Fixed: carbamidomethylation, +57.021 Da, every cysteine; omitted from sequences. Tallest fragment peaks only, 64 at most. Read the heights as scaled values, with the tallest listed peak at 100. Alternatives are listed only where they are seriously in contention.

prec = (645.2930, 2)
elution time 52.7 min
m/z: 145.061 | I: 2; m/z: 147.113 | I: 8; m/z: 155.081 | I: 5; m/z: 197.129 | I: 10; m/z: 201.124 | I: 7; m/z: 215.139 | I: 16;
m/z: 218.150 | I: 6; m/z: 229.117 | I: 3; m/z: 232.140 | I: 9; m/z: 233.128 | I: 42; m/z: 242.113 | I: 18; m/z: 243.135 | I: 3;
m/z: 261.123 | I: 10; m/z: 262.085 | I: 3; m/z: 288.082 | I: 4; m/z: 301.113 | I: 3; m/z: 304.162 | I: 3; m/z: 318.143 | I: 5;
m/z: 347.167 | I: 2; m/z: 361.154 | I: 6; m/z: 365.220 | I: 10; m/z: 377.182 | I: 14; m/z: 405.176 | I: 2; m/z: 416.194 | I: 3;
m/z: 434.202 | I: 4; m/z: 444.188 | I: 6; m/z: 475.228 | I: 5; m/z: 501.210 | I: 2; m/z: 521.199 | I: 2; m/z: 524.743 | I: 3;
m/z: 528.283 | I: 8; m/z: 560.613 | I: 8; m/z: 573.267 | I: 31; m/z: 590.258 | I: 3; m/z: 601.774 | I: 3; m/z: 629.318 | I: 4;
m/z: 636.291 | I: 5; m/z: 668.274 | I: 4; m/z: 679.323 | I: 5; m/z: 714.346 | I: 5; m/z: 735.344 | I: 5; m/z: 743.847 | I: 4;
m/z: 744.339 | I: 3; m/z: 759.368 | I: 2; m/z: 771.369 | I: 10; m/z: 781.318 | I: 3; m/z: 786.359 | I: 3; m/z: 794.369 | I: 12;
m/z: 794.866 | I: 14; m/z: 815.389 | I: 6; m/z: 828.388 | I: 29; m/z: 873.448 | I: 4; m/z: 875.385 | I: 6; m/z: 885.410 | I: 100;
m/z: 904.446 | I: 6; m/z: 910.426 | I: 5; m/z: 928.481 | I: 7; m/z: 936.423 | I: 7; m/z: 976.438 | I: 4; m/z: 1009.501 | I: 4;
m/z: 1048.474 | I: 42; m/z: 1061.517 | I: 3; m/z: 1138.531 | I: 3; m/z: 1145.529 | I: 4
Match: SGPYGGGGQ(+0.98)YFAK
Est. probability: 0.99
Alternative assignments: n/a
Formula: C59H80N14O19 | Error: -0.8 ppm | Residues whose order the peaks leave open: G8-Q9
Fragment assignments: b2 = 145.061; y1 = 147.113; internal GP = 155.081; y2-NH3 = 201.124; y2 = 218.150; internal PY-CO = 233.128; b3 = 242.113; internal PY = 261.123; internal GGGQ(+0.98) = 301.113; internal GPY = 318.143; y3 = 365.220; a4 = 377.182; b4 = 405.176; b5-H2O = 444.188; b6-H2O = 501.210; y10++ = 524.743; y4 = 528.283; y11++ = 573.267; y12++ = 601.774; precursor-H2O++ = 636.291; y6 = 714.346; y7 = 771.369; y8 = 828.388; y9 = 885.410; y10 = 1048.474; y11 = 1145.529

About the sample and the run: The biological source of the sample is Homo sapiens. Method used for fragmentation: HCD.